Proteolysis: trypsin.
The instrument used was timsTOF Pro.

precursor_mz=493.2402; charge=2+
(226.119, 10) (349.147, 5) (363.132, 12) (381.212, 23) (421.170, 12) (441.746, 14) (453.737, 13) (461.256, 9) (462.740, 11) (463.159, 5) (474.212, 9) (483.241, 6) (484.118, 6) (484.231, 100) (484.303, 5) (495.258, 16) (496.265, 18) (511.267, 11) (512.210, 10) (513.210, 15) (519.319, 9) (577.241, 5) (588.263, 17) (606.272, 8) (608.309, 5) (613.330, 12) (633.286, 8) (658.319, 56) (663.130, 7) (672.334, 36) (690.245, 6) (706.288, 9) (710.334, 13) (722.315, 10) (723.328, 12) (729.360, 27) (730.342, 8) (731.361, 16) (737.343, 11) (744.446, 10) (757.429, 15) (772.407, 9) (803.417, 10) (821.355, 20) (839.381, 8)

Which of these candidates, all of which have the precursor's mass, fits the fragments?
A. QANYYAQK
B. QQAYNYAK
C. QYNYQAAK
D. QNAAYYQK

B, which is QQAYNYAK.

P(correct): 0.99
Fragment assignments: 381.21 y3, 495.26 y4, 658.32 y5, 729.36 y6, 839.38 b7, 821.36 b7-H2O, 484.23 parent-H2O++